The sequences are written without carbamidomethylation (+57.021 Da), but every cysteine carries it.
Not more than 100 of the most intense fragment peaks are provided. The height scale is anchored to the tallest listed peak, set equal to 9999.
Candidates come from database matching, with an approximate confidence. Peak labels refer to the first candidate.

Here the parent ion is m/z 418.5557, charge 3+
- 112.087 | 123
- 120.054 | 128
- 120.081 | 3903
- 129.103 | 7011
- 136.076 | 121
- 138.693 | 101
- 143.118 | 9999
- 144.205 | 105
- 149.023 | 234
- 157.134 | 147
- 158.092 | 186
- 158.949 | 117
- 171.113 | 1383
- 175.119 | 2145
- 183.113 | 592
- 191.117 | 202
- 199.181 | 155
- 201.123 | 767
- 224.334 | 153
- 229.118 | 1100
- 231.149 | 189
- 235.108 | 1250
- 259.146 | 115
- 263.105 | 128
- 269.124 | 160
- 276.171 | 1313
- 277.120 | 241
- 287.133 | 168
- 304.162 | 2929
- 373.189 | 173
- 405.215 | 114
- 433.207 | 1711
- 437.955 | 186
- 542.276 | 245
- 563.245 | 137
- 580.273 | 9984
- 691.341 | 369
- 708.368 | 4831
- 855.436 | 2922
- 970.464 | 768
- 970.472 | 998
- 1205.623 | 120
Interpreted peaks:
y1+	175.119
y2+	304.162
y3+	433.207
y4+	580.273
y5+	708.368
y6+	855.436
y7+	970.464
y8++	542.276
b2+	171.113
y1-NH3+	158.092
y2-NH3+	287.133
y4-NH3+	563.245
y5-NH3+	691.341
a2+	143.118
int(LD-CO)	201.123
int(LD)	229.118
int(DF-CO)	235.108
int(DF)	263.105
int(FK)	276.171
int(FE)	277.120
int(KFE)	405.215
immonium R-NH3	112.087
immonium F	120.081
ID: GLLDFKFEER
Confidence: 0.99
Could also be: none
Modifications: none
Chemical formula: C58H88N14O17
Matched intensity: 81%
Backbone bonds with an ion: 8 of 9
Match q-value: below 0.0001
Neutral mass: 1252.645 Da

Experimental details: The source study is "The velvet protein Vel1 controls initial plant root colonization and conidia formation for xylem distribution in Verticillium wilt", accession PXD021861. Species of origin: Verticillium dahliae JR2. The protease here was trypsin. Measured on Q Exactive HF. Where isotope peaks gave a fragment's charge, it was converted to its singly charged m/z.